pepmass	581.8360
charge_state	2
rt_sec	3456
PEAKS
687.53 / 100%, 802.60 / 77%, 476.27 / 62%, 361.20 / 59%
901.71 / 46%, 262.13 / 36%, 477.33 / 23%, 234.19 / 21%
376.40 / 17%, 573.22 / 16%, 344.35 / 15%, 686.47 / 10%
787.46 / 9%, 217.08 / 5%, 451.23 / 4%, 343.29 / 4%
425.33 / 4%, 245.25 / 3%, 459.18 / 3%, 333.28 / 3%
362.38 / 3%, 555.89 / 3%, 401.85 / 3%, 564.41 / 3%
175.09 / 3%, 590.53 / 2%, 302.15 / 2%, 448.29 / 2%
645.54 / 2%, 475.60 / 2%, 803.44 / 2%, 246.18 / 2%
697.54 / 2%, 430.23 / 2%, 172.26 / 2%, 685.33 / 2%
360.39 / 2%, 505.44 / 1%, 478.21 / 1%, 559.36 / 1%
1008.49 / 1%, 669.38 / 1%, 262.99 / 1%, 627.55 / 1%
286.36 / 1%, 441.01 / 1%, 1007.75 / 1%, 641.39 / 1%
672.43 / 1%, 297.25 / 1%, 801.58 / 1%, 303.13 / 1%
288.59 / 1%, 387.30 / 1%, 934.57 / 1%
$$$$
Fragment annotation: 376.40: y1+ +K[TMT6plex]; 590.53: y3+ +IT; 687.53: y4+ +P; 802.60: y5+ +D; 401.85: y5++; 901.71: y6+ +V; 451.23: y6++; 262.13: b2+ +NF; 361.20: b3+ +V; 476.27: b4+ +D; 686.47: b6+ +PI; 787.46: b7+ +T; 245.25: b2-NH3+; 343.29: b3-H2O+; 234.19: a2+; 333.28: a3+; 448.29: a4+; 344.35: b3-NH3+ or y4++; 362.38: b3+ M+1; 803.44: y5+ M+1
Candidates:
* NFVDPITK[TMT6plex] - firm, 99%
Monoisotopic mass: 1161.6597 Da; Share of listed intensity explained: 83%; Bonds covered: 6 of 7; Protein's organism: Mus musculus; Measured neutral mass: 1161.657 Da; Residues the ladder does not order: N1-F2

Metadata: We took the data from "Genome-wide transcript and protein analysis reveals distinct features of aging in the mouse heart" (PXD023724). Taxonomy: Mus musculus. Recorded for this sample: strain: Diversity Outbred; material: heart; mixed in run: 10 mice of ages 6, 12 and 18 months, both sexes. The protein sample was treated with trypsin for digestion. Recorded with CID fragmentation (instrument: Orbitrap Fusion). The fragment scans are low resolution (about ±0.5 m/z).